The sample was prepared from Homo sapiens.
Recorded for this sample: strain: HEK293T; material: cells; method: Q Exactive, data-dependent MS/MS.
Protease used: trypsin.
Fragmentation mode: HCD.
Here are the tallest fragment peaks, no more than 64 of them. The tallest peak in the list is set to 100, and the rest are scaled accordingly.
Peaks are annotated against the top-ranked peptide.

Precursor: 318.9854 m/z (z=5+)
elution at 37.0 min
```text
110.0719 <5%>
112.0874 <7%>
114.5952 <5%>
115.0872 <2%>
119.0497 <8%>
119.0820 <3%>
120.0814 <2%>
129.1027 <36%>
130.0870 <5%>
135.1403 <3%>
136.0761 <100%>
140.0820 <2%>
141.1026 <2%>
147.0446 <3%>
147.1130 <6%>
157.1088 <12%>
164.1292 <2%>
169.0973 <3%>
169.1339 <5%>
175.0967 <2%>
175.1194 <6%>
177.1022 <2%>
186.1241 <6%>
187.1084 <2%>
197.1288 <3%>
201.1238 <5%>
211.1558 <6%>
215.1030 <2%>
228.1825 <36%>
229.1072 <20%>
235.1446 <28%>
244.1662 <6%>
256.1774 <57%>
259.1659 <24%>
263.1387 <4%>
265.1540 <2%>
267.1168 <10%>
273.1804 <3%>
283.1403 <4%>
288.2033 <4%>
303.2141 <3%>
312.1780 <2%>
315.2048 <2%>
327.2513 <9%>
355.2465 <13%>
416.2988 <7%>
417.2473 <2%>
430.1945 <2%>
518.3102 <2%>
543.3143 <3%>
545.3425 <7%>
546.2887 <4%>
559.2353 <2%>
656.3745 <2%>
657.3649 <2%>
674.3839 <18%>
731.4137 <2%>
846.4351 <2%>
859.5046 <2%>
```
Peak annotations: R-NH3 immonium at 112.09, y1-H2O at 129.10, y1-NH3 at 130.09, Y immonium at 136.08, y1 at 147.11, internal-GK at 186.12, internal-VD-CO at 187.11, internal-VD at 215.10, a2 at 228.18, internal-VY-CO at 235.14, b2 at 256.18, internal-VY at 263.14, y2 at 303.21, a3 at 327.25, b3 at 355.25, y3 at 416.30, internal-DGKE at 430.19, b4 at 518.31, y4 at 545.34, y5-H2O at 656.37, y5 at 674.38, y7 at 859.50
Candidate peptides:
1. RVVYVDGKEEIRK 0.99
Mods: none; Monoisotopic mass: 1589.8889 Da; Precursor error: +1.1 ppm; Intensity explained: 68%; Bond coverage: 9 of 12; Order taken from the database: R1-V2, V5-D6, G7-K8